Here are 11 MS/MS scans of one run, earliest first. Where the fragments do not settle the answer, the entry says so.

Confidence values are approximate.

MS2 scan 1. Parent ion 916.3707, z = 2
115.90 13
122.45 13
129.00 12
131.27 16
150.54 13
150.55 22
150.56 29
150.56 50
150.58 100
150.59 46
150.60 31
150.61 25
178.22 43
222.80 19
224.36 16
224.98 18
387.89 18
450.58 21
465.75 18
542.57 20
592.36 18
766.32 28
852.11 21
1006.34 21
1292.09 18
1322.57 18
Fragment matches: none made
Rank 1: no peptide assigned

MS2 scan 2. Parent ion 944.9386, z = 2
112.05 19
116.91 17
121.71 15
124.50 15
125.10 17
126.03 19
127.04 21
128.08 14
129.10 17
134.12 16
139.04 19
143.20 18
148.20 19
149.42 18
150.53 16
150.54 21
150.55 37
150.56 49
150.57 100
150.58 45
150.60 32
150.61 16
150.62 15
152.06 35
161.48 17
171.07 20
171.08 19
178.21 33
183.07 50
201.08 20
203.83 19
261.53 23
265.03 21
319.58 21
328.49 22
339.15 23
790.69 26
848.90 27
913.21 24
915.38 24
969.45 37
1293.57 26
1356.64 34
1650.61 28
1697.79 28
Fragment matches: none made
Rank 1: no reliable match

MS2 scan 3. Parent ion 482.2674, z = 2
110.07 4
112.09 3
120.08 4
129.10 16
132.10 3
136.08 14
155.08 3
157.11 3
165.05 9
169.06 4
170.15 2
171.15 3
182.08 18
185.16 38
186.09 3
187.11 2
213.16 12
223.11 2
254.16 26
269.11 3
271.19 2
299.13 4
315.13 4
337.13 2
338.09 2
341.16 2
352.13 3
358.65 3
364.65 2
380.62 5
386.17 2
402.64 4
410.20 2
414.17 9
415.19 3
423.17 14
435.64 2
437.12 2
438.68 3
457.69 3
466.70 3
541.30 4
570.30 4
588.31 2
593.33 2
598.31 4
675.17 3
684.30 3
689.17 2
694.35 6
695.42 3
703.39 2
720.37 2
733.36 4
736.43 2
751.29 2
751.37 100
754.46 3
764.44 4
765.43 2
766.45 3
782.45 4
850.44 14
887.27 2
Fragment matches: {"R-NH3 immonium": 112.09, "Y immonium": 136.08, "GP internal": 155.08, "y1": 182.08, "a2": 185.16, "b2": 213.16, "PR internal": 254.16, "y2": 269.11, "y6": 694.35, "b7": 695.42, "y7-H2O": 733.36, "y7": 751.37, "a8": 754.46, "b8-H2O": 764.44, "b8-NH3": 765.43, "b8": 782.45, "y8": 850.44}
Rank 1: LVGPRATSY (95%)
Error: +1.8 ppm | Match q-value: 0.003 | Organism: Homo sapiens | Residues the ladder does not order: P4-T7

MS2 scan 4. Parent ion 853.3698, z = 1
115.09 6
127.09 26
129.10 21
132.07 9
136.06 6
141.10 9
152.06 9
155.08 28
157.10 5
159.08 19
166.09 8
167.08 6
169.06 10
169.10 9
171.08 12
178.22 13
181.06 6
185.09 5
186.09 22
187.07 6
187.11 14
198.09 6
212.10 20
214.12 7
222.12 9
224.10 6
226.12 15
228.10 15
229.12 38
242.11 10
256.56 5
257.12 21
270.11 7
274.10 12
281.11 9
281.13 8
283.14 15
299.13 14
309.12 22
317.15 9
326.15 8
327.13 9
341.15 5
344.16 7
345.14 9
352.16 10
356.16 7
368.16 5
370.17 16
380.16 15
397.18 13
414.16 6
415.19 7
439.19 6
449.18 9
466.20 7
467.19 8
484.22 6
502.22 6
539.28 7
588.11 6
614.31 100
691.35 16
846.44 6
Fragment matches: {"y1": 166.09, "b2": 186.09, "b3": 257.12, "y2": 281.11, "b4-H2O": 326.15, "b4-NH3": 327.13, "b4": 344.16, "b5-H2O": 397.18, "b5": 415.19, "b6-H2O": 484.22, "b6": 502.22}
Rank 1: GQASASADF (90%)
Error: +1.4 ppm | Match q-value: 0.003 | Organism: Homo sapiens | Residues the ladder does not order: G1-Q2

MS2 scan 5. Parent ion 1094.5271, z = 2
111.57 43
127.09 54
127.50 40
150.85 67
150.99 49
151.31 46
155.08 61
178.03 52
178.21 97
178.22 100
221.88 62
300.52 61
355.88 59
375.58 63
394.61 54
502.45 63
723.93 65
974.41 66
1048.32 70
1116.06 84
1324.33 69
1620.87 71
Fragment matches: none made
Rank 1: no confident match

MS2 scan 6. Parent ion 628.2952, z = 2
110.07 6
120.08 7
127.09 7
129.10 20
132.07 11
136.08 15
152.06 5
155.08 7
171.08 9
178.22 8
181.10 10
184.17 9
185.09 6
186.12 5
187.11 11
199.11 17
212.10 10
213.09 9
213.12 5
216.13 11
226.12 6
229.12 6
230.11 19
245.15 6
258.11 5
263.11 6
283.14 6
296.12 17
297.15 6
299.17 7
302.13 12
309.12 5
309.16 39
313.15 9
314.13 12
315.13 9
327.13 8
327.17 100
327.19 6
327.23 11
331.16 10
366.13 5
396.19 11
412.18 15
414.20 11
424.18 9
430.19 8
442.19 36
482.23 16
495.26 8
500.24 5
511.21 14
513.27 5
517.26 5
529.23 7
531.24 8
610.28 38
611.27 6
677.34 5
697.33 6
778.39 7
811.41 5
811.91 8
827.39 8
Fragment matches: none made
Rank 1: unassigned

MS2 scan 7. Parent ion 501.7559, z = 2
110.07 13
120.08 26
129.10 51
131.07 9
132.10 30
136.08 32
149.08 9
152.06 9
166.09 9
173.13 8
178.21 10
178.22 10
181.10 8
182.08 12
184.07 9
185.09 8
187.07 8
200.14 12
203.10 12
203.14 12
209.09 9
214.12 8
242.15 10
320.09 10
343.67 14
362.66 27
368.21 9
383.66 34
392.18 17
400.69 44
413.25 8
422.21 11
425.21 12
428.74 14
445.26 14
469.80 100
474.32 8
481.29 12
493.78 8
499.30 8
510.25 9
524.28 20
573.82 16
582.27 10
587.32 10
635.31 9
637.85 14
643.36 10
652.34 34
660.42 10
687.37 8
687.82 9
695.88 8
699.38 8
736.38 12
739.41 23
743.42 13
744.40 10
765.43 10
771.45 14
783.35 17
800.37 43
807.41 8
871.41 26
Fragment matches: {"y1": 132.10, "y2": 203.14, "GM(+15.99)D internal": 320.09, "b3": 368.21, "b7-NH3 2+": 392.18, "b7 2+": 400.69, "b4": 481.29, "y6": 635.31, "b7-CH4SO": 736.38, "b7-NH3": 783.35, "b7": 800.37, "b8-CH4SO": 807.41, "b8": 871.41}
Rank 1: NPRIGM(+15.99)DAL (65%)

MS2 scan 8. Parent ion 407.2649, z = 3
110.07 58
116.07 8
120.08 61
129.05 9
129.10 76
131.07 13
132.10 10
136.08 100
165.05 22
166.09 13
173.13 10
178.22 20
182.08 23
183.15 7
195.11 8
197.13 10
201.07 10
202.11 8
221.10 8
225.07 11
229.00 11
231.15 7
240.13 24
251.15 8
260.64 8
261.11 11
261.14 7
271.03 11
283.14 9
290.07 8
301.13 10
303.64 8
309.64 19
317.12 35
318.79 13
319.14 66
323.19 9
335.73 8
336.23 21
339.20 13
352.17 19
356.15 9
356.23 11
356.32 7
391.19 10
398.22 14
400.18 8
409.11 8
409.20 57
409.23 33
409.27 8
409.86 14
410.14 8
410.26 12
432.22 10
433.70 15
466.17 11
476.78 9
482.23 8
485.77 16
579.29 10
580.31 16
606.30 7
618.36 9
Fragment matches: none made
Rank 1: none found

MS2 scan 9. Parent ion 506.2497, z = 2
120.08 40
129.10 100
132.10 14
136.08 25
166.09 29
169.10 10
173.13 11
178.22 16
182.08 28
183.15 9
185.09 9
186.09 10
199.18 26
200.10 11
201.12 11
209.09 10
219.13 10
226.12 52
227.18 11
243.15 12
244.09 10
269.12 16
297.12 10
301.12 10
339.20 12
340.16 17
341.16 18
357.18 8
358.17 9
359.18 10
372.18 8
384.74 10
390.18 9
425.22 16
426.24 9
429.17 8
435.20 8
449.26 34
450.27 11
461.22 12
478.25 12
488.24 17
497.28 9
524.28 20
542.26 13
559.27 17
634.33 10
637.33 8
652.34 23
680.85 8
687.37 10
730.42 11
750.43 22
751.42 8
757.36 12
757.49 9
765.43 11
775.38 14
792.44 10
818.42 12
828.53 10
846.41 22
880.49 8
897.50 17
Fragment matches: none made
Rank 1: no peptide assigned

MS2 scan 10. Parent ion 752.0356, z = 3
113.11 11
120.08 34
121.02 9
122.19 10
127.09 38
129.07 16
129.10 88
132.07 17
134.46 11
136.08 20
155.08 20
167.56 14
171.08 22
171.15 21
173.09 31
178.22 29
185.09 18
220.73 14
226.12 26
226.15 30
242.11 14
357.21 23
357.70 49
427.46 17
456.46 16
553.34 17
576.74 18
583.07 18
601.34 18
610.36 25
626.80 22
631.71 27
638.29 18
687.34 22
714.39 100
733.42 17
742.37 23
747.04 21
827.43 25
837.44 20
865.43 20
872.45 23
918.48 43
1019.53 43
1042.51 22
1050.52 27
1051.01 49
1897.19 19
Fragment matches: none made
Rank 1: unidentified

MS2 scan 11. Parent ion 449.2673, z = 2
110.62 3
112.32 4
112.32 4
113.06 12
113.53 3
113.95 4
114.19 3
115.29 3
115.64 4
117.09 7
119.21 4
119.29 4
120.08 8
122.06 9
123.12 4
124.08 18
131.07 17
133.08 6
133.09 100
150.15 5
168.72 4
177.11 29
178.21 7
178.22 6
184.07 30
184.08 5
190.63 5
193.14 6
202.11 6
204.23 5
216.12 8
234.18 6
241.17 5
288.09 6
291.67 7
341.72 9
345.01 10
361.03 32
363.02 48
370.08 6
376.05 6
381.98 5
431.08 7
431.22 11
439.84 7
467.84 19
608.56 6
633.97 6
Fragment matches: none made
Rank 1: no confident match

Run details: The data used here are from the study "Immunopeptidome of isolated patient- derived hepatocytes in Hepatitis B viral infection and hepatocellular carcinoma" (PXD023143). The sample was prepared from Homo sapiens. The study maps HLA class I peptides presented by primary hepatocytes isolated from liver tissue of patients with HBV infection and/or hepatocellular carcinoma, to find HBV-derived and tumour-associated antigen peptides for immunotherapy. Hepatocytes from tumour-free and tumour tissues were isolated without perfusion, HLA-I complexes were immunoprecipitated, and the eluted peptides were identified by LC-MS/MS. Take into account that no protease digestion was applied to these peptides. MS/MS on Orbitrap Fusion Lumos, fragmentation by HCD.